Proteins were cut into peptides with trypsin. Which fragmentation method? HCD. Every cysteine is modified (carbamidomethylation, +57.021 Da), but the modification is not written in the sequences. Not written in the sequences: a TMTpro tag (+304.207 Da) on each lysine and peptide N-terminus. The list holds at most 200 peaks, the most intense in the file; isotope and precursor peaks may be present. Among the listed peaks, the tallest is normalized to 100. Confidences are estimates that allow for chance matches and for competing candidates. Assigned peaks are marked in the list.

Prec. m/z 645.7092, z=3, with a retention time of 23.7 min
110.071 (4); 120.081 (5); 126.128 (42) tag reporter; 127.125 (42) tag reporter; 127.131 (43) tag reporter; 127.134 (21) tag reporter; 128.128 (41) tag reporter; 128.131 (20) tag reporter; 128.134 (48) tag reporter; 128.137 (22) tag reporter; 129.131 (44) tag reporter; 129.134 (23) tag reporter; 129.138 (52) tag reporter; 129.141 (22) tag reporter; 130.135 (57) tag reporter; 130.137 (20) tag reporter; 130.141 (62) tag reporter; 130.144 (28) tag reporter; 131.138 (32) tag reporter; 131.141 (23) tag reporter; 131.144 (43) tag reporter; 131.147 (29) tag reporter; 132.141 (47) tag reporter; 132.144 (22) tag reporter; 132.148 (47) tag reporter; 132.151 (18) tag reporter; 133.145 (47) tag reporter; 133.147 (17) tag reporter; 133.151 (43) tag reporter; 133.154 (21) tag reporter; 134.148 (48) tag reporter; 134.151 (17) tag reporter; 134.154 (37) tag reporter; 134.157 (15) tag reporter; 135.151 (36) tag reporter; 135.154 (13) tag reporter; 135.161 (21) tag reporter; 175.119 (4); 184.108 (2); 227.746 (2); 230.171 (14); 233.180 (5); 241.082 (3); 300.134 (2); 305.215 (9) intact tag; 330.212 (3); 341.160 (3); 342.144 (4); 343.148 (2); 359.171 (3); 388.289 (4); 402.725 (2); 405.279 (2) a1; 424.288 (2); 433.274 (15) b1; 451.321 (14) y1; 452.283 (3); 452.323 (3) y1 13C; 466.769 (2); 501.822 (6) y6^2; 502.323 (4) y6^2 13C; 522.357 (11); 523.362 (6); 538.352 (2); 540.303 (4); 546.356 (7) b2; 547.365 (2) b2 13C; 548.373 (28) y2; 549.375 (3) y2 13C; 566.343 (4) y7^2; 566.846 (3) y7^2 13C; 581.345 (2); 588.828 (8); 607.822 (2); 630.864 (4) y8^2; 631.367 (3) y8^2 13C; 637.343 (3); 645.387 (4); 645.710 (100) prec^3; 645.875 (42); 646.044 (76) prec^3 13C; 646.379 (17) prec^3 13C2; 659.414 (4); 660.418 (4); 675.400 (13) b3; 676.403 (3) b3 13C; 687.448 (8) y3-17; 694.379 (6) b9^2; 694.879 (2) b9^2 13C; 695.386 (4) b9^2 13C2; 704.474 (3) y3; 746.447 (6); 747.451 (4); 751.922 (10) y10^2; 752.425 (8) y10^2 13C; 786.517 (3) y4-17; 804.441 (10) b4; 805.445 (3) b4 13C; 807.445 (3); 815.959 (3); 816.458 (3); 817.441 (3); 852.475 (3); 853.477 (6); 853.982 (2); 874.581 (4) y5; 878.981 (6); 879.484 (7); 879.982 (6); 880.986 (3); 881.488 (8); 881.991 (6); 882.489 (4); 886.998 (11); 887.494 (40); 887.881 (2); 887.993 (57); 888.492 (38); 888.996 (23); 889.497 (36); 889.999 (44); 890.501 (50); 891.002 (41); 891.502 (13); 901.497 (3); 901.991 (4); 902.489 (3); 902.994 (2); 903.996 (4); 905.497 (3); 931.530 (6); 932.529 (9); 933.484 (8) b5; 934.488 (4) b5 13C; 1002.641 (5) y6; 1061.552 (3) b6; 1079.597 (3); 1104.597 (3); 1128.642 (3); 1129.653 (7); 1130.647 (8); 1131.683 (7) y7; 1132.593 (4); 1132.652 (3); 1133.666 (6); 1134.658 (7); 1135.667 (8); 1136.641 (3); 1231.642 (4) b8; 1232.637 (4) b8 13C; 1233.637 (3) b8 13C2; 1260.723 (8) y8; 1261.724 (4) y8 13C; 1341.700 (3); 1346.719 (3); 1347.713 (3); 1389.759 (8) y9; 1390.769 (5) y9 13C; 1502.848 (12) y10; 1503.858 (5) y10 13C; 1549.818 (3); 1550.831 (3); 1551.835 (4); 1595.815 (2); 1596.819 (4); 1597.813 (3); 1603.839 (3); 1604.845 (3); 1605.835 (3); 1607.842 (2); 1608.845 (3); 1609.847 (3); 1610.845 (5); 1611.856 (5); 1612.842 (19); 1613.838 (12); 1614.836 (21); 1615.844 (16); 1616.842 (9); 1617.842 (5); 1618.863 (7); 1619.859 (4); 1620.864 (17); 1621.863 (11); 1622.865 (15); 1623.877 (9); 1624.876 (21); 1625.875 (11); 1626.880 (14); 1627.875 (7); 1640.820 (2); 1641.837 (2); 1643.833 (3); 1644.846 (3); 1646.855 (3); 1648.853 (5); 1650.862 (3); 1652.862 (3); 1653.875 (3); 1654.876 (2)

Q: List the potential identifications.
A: QLEEEQAVRPK, very high, 99%

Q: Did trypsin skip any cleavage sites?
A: No, none.

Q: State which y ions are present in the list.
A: y1, y2, y3, y5, y6, y7, y8, y9 and y10.

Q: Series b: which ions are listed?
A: b1, b2, b3, b4, b5, b6, b8 and b9.

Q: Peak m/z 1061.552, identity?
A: For m/z 1061.552, the assignment is b6: the first 6 residues (QLEEEQ), charge 1+.